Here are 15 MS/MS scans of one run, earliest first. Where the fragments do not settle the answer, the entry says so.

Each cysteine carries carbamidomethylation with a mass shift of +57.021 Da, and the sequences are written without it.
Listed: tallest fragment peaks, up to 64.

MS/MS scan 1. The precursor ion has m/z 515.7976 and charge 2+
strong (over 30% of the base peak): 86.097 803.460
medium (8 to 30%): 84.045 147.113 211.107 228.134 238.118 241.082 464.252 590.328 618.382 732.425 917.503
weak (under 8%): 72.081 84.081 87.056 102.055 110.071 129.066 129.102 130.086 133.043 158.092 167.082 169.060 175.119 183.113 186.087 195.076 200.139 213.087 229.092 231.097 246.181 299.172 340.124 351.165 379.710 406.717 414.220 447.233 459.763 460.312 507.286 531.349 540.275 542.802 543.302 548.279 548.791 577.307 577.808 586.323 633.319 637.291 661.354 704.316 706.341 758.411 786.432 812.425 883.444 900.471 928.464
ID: INANSATIVK [very strong]
Modifications: none; Organism: Synechocystis sp.
Annotated peaks: {"imm(V)": 72.081, "imm(K-NH3)": 84.081, "imm(L/I)": 86.097, "imm(N)": 87.056, "y1-H2O": 129.102, "y1-NH3": 130.086, "y1": 147.113, "internal NA-CO": 158.092, "internal NA": 186.087, "a2": 200.139, "b2-NH3": 211.107, "b2": 228.134, "y2": 246.181, "b3": 299.172, "y4": 460.312, "p-NH3^2+": 507.286, "y5": 531.349, "y6": 618.382, "y7": 732.425, "y8-NH3": 786.432, "y8": 803.460, "y9-NH3": 900.471, "y9": 917.503}

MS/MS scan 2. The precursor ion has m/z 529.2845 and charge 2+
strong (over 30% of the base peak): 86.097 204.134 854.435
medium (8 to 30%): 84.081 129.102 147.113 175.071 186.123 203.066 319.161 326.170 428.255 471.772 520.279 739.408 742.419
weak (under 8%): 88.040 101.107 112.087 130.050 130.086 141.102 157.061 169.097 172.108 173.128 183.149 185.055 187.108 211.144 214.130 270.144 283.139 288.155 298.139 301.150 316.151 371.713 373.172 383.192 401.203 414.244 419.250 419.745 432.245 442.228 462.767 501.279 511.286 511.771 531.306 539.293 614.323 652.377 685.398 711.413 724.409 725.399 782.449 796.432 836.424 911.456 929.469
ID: DSLGRPIDGK [very strong]
Modifications: none; Organism: Synechocystis sp.
Annotated peaks: {"imm(K-NH3)": 84.081, "imm(L/I)": 86.097, "a1": 88.040, "imm(K)": 101.107, "imm(R-NH3)": 112.087, "y1-H2O": 129.102, "y1-NH3": 130.086, "y1": 147.113, "a2": 175.071, "internal PI-CO": 183.149, "b2-H2O": 185.055, "y2-H2O": 186.123, "y2-NH3": 187.108, "b2": 203.066, "y2": 204.134, "internal PI": 211.144, "internal GR": 214.130, "a3": 288.155, "b3-H2O": 298.139, "y3-H2O": 301.150, "b3": 316.151, "y3": 319.161, "internal PID": 326.170, "y7^2+": 371.713, "b4": 373.172, "internal PIDG": 383.192, "internal SLGR": 414.244, "y8-H2O^2+": 419.250, "y8-NH3^2+": 419.745, "y8^2+": 428.255, "y4": 432.245, "y9-H2O^2+": 462.767, "y9^2+": 471.772, "y5-H2O": 511.286, "p-H2O^2+": 520.279, "y6": 685.398, "a7": 711.413, "y7-H2O": 724.409, "y7-NH3": 725.399, "b7": 739.408, "y7": 742.419, "b8-H2O": 836.424, "b8": 854.435, "b9": 911.456}

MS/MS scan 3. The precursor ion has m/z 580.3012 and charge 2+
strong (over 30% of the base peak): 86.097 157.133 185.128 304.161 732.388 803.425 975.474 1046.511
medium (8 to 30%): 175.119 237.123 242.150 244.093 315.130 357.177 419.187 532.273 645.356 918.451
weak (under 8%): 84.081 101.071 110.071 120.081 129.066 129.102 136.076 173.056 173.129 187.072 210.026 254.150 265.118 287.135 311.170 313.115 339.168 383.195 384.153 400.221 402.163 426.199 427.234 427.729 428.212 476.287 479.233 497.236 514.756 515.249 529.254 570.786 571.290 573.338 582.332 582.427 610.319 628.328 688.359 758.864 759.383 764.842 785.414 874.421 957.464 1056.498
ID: LAGDASILDER [very strong]
Modifications: none; Organism: Synechocystis sp.
Annotated peaks: {"imm(L/I)": 86.097, "internal AG-CO": 101.071, "internal AG": 129.066, "a2": 157.133, "internal GD": 173.056, "y1": 175.119, "b2": 185.128, "internal DA": 187.072, "b3": 242.150, "internal AGD": 244.093, "y2-NH3": 287.135, "y2": 304.161, "internal AGDA": 315.130, "b4-H2O": 339.168, "b4": 357.177, "a5": 400.221, "y3-NH3": 402.163, "y3": 419.187, "b5": 428.212, "y9-H2O^2+": 479.233, "b6-H2O": 497.236, "y10-H2O^2+": 514.756, "b6": 515.249, "y4": 532.273, "p-H2O^2+": 571.290, "b7-H2O": 610.319, "b7": 628.328, "y5": 645.356, "y6": 732.388, "y7-H2O": 785.414, "y7": 803.425, "y8": 918.451, "y9-H2O": 957.464, "y9": 975.474, "y10": 1046.511}

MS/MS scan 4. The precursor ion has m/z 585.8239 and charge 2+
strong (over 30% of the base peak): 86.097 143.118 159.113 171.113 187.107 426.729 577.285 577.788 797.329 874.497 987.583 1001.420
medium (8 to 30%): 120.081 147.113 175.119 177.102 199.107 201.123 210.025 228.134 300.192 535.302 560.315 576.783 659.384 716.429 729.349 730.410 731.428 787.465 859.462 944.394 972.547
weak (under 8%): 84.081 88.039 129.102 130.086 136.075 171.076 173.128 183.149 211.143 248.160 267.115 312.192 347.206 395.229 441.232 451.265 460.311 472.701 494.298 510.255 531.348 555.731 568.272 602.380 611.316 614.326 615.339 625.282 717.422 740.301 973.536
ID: TPIEAVAQSVR [moderate]
Annotated peaks: {"imm(L/I)": 86.097, "a2": 171.113, "y1": 175.119, "b2": 199.107, "b3": 312.192, "b4": 441.232, "y10^2+": 535.302, "y5": 560.315, "y6": 659.384, "y8": 859.462, "y9": 972.547}

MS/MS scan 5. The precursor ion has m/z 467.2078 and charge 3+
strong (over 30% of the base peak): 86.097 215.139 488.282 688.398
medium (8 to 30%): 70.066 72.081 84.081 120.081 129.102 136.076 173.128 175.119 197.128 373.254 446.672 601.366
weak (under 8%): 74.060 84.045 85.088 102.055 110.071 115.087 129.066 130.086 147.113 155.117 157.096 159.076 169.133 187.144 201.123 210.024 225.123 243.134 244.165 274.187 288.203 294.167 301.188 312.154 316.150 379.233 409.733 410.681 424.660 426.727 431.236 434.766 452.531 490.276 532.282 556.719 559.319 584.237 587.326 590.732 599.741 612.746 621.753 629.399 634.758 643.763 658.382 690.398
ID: none found

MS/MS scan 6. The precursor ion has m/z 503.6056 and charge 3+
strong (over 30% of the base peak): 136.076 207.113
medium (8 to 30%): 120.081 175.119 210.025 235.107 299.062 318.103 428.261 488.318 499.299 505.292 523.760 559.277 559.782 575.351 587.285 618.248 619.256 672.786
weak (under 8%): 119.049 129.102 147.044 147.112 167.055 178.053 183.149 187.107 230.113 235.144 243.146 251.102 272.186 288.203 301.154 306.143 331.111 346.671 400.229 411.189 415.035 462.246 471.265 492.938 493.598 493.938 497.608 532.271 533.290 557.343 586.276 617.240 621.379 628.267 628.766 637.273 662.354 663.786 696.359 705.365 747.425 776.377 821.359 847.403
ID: VSIRPDEISSIIR with an aluminium ion in place of three protons (+23.958 Da) (unlocalised) [strong]
Organism: Synechocystis sp.
Annotated peaks: {"y1": 175.119, "b2": 187.107, "y2": 288.203, "b6^2+": 346.671, "y7-H2O^2+": 400.229, "b7^2+": 411.189, "y4": 488.318, "p-H2O^3+": 497.608, "y5-H2O": 557.343, "y5": 575.351, "y12-H2O^2+": 696.359, "y12^2+": 705.365, "b7": 821.359}

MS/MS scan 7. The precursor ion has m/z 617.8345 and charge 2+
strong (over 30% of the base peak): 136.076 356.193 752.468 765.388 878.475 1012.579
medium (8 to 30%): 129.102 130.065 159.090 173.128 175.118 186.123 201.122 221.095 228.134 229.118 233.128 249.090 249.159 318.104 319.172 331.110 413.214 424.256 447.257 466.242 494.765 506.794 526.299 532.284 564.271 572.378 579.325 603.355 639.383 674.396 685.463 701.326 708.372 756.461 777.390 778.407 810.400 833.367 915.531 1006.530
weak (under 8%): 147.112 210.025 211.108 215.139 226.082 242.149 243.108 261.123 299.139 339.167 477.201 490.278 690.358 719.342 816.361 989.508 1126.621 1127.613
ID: LNQLGELFGSR at M+1 [very strong]
Modifications: none; Organism: Synechocystis sp.
Annotated peaks: {"y1": 175.118, "b2-NH3": 211.108, "b2": 228.134, "y3": 319.172, "b3-NH3": 339.167, "b3": 356.193, "internal NQLG": 413.214, "y4": 466.242, "y9-H2O^2+": 494.765, "b5": 526.299, "y5": 579.325, "y6-H2O": 690.358, "y6": 708.372, "y7": 765.388, "y8": 878.475, "y9-NH3": 989.508, "y9": 1006.530}

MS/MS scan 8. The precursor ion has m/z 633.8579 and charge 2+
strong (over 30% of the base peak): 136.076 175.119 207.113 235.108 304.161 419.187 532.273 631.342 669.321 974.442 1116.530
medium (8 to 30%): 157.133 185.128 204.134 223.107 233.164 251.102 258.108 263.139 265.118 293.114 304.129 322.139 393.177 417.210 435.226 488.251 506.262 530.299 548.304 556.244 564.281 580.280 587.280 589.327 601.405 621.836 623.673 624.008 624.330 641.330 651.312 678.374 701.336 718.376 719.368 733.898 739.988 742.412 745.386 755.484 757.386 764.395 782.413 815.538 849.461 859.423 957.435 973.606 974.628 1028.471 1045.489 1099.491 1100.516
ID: YEGTTLILSLR at M+1 [weak]
Annotated peaks: {"imm(Y)": 136.076, "y1": 175.119, "a2": 265.118, "b2": 293.114, "a3": 322.139, "y5": 601.405, "y7": 815.538, "y9": 973.606}

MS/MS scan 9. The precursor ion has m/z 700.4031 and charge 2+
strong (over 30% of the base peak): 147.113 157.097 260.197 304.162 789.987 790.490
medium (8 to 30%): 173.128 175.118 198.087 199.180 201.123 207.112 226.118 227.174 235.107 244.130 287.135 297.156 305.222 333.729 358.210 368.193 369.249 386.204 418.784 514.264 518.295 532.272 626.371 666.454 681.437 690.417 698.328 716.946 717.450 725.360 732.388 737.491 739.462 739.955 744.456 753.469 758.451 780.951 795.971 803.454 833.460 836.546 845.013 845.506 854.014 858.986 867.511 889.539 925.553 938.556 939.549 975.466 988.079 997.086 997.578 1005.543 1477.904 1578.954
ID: APLLTALEIGVM[Oxidation]R [very weak]
Annotated peaks: {"y1": 175.118, "y7": 833.460, "y9": 1005.543}

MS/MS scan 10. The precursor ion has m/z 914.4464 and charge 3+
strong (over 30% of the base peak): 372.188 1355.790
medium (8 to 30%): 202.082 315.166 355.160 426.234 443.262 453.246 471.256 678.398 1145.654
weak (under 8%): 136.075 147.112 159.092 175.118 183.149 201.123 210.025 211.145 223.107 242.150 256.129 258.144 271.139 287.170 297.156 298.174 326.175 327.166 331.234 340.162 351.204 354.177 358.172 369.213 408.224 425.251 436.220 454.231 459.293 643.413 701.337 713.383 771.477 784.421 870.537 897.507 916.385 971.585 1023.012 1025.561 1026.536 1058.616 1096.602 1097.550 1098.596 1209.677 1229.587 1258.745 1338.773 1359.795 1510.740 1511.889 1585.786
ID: RCEAAIPLDAWVQPDQQVVDLCR at M+2 [very weak]; else RCEAAIPLDAWVQ[Deamidated]PDQQVVDLCR at M+1 [very weak]
Annotated peaks (first sequence): {"imm(W)": 159.092, "y1": 175.118, "y7-H2O^2+": 436.220, "b6": 701.337, "y10": 1229.587, "b13": 1510.740}

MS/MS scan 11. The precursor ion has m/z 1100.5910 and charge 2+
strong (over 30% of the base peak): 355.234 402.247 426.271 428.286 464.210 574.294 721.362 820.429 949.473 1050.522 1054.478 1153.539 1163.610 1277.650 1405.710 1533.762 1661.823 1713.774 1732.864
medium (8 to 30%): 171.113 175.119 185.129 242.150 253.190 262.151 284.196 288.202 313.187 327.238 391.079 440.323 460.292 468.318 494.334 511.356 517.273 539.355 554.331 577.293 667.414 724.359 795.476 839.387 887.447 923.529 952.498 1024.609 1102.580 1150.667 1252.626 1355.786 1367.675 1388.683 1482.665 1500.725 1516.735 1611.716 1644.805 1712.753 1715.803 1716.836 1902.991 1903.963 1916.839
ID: ALIGLAQQQNLTEVFGDNLR [very strong]
Modifications: none; Organism: Synechocystis sp.
Annotated peaks: {"internal IG": 171.113, "y1": 175.119, "b2": 185.129, "internal GLA": 242.150, "internal LIG": 284.196, "y2": 288.202, "internal LAQ": 313.187, "a4": 327.238, "b4": 355.234, "y3": 402.247, "a5": 440.323, "b5": 468.318, "a6": 511.356, "y4": 517.273, "b6": 539.355, "y5": 574.294, "b7": 667.414, "y6": 721.362, "b8": 795.476, "y7": 820.429, "b9": 923.529, "y8": 949.473, "y9": 1050.522, "b11": 1150.667, "y10": 1163.610, "y11": 1277.650, "y12-NH3": 1388.683, "y12": 1405.710, "y13-NH3": 1516.735, "y13": 1533.762, "y14-NH3": 1644.805, "y14": 1661.823, "y15": 1732.864}

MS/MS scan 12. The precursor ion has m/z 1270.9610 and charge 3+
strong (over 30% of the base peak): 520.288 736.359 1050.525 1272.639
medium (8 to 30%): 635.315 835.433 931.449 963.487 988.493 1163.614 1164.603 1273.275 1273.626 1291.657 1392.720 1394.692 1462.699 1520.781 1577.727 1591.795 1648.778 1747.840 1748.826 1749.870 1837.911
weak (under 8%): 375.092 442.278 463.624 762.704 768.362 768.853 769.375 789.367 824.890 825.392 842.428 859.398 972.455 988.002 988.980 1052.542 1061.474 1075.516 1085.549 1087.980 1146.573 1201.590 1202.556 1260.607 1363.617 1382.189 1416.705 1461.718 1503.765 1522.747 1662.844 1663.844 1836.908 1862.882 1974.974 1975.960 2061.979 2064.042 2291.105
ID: LN[Deamidated]FMGSAHLIDYVDAVNLSSAAQTQLSQVTDPTFR [strong]
Modifications: deamidation on N2; Organism: Synechocystis sp.
Annotated peaks: {"y4": 520.288, "y5": 635.315, "y6": 736.359, "b14^2+": 789.367, "b15^2+": 824.890, "b15^2+ iso1": 825.392, "y7": 835.433, "b17^2+": 931.449, "y8": 963.487, "b9": 972.455, "b18^2+": 988.002, "y9": 1050.525, "b10": 1085.549, "y10-NH3": 1146.573, "y10": 1163.614, "b23-NH3^2+": 1201.590, "b24^2+": 1260.607, "y11": 1291.657, "b12": 1363.617, "y12": 1392.720, "b13": 1462.699, "y13-NH3": 1503.765, "y13": 1520.781, "b14": 1577.727, "y14": 1591.795, "b15": 1648.778, "y15": 1662.844, "y15 iso1": 1663.844, "b16": 1747.840, "y16": 1749.870, "y17": 1836.908, "y17 iso1": 1837.911, "b18": 1974.974, "b19": 2061.979, "y19": 2064.042, "b22": 2291.105}

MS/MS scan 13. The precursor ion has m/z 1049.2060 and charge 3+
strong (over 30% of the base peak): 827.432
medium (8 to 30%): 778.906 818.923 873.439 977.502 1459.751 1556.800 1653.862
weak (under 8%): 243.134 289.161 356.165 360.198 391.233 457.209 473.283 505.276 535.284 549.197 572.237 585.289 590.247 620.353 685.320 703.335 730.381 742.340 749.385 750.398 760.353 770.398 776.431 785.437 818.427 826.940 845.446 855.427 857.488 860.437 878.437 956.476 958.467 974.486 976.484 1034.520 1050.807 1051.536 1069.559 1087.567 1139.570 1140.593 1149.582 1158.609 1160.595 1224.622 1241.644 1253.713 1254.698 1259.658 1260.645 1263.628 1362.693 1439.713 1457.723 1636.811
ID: ELMTDLGITLATSEP[Oxidation]PPVNTAVEEFIANR at M+1 [strong]
Modifications: oxidation on P15; Organism: Synechocystis sp.
Annotated peaks: {"b2": 243.134, "y2": 289.161, "b3-H2O": 356.165, "y3": 360.198, "b4-H2O": 457.209, "y4": 473.283, "b5-H2O": 572.237, "b5": 590.247, "y5": 620.353, "b6-H2O": 685.320, "b6": 703.335, "y13^2+": 730.381, "b7-H2O": 742.340, "y6": 749.385, "b7": 760.353, "y14-NH3^2+": 770.398, "y14^2+": 778.906, "a8": 845.446, "b8-H2O": 855.427, "y7-H2O": 860.437, "b8": 873.439, "y7": 878.437, "b9-H2O": 956.476, "b9": 974.486, "y8": 977.502, "b10-H2O": 1069.559, "b10": 1087.567, "b11-H2O": 1140.593, "y10": 1149.582, "b11": 1158.609, "b12-H2O": 1241.644, "b12": 1259.658, "y11": 1263.628, "y12": 1362.693, "b14-H2O": 1457.723, "y13": 1459.751, "y14": 1556.800}

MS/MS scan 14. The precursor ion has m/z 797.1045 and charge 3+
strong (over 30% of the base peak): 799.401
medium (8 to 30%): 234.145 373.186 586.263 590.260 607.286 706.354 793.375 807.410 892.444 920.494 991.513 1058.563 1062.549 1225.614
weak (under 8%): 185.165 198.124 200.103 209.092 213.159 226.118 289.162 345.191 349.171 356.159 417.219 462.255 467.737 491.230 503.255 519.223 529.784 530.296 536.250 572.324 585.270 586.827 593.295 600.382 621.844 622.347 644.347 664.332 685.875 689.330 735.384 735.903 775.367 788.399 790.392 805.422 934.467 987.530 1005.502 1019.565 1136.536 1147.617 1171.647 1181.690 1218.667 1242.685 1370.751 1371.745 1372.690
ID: VLSTRPFADALAQVLYNLQNR [very strong]
Modifications: none; Organism: Synechocystis sp.
Annotated peaks: {"a2": 185.165, "b2": 213.159, "y2": 289.162, "y3": 417.219, "b10^2+": 529.784, "b12^2+": 621.844, "b12^2+ iso1": 622.347, "y5": 644.347, "b13^2+": 685.875, "y6-NH3": 790.392, "y6": 807.410, "y7": 920.494, "b9": 987.530, "y8": 1019.565, "b10": 1058.563, "y9": 1147.617, "b11": 1171.647, "y10": 1218.667, "b12": 1242.685, "b13": 1370.751, "b13 iso1": 1371.745}

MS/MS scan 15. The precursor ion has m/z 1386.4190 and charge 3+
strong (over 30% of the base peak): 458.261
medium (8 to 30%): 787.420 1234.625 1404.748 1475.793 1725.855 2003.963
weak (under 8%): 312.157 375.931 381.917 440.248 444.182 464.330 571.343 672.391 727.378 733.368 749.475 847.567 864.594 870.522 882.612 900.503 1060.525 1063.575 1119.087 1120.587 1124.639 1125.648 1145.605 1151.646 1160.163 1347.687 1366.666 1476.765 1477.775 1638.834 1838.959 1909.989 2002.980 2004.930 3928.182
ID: LRQLLKQPENSPLSVWEQVAISYAGLNGYIDTIPVDK at M+2 [moderate]
Annotated peaks: {"internal PVD": 312.157, "y4-H2O": 440.248, "y4": 458.261, "y5": 571.343, "y6": 672.391, "y7": 787.420, "y8": 900.503, "y9": 1063.575, "y10": 1120.587, "y11": 1234.625, "y13": 1404.748, "y15": 1638.834, "y16": 1725.855, "y17": 1838.959, "y18": 1909.989}

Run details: This sample is of Synechocystis sp. PCC 6803 substr. GT-S origin. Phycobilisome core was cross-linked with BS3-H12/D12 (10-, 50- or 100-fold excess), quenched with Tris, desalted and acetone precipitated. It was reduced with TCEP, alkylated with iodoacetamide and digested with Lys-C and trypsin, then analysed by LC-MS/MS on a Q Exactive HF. Conditions of this sample: treatment: BS3 chemical cross-linking. The protease used was trypsin. Source instrument: Q Exactive HF.